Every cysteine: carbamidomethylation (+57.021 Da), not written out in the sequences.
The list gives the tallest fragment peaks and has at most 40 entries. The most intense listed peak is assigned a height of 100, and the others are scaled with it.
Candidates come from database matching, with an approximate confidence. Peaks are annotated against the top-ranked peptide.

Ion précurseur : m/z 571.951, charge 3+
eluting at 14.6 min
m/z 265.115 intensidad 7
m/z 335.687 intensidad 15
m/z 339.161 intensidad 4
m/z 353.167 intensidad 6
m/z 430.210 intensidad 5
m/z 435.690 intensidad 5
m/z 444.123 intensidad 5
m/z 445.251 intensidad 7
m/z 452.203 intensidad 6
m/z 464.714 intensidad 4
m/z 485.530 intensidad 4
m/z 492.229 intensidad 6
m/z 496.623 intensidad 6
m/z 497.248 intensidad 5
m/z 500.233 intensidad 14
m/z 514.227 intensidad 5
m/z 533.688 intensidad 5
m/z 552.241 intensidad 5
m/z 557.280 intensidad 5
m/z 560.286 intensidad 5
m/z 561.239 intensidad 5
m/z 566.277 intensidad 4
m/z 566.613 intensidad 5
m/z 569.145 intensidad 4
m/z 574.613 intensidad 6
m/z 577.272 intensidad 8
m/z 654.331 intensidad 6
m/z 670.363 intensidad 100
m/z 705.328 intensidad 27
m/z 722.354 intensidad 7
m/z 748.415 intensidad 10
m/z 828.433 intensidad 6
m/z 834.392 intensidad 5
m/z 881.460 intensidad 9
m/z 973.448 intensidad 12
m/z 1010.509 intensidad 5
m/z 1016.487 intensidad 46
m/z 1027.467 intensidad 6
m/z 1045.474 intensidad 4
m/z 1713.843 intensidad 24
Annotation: 445.25 = y4, 670.36 = y6 +PQ, 335.69 = y6(2+), 881.46 = y9 +AS(-h2o)A, 577.27 = b4, 705.33 = b5 +Q, 353.17 = b5(2+), 973.45 = b8 +QAS(-h2o), 560.29 = y11-18(2+), 1027.47 = b9-17, 514.23 = b9-17(2+), 566.28 = prec-17(3+), 1713.84 = prec, 566.61 = prec-17(3+) iso1
Match: QRYEQQAS(-h2o)APQAQAR
Estimated probability: 25%
Measured neutral mass: 1712.831 Da

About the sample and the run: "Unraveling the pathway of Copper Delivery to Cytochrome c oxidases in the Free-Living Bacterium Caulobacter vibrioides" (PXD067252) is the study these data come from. The sample was prepared from Caulobacter vibrioides NA1000. The sample: strain: NA1000; material: whole cells. The protein sample was treated with trypsin for digestion. The data come from timsTOF Pro.